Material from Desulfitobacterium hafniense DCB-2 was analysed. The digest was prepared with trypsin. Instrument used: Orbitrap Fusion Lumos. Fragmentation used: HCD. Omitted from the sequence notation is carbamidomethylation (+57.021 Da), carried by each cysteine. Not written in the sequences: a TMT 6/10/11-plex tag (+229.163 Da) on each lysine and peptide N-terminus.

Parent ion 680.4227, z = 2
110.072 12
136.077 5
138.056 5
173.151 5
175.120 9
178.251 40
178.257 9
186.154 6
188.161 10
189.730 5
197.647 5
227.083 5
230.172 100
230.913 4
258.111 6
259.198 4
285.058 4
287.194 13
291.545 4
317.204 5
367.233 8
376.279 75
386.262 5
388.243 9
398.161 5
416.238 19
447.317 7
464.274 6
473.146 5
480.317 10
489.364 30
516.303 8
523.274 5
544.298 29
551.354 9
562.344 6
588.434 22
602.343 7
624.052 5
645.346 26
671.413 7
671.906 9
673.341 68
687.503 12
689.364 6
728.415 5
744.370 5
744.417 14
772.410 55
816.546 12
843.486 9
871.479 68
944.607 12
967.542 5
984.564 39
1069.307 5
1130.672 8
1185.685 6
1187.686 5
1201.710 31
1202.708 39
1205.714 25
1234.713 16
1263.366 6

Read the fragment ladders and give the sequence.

Neutral precursor mass: 1358.831 Da, from m/z 680.4227 at charge 2+.

y series, reading in from the C-terminus, initial value water plus a proton (19.018):
y1 376.279: +357.261 = K(+229.16)
y2 489.364: +113.085 = L/I
y3 588.434: +99.070 = V
y4 687.503: +99.069 = V
y5 816.546: +129.043 = E
y6 944.607: +128.061 = Q
Final y -> MH+: 415.23 = possibly W, or A + D, or E + G, after taking off the terminal +229.16

b ladder, starting at 1.007 for a proton, read from the N-terminus:
b1 287.194: +286.187 = G with the terminal +229.16
b2 416.238: +129.044 = a gap consistent with E
b3 544.298: +128.060 = Q
b4 673.341: +129.043 = E
b5 772.410: +99.069 = V
b6 871.479: +99.069 = V
b7 984.564: +113.085 = L/I
The gap from the last b ion to the whole peptide (MH+, less water) is 357.26, which corresponds to K(+229.16)

Partial sequence: G[129.044]QEVVLK. L = Leu or Ile.

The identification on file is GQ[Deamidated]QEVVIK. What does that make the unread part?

129.044: Q[Deamidated], 129.043 by calculation
Whole peptide: calculated 1358.818 Da, measured 1358.831.

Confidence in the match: confident, 99%
Identified fragments: 376.28 y1 | 489.36 y2 | 588.43 y3 | 687.50 y4 | 816.55 y5 | 944.61 y6 | 287.19 b1 | 416.24 b2 | 544.30 b3 | 673.34 b4 | 772.41 b5 | 871.48 b6 | 984.56 b7 | 967.54 b7-NH3 | 259.20 a1 | 388.24 a2 | 516.30 a3 | 645.35 a4 | 744.42 a5 | 843.49 a6 | 671.41 prec-H2O++ | 671.91 prec-NH3++ | 258.11 internal Q[Deamidated]Q | 230.17 intact tag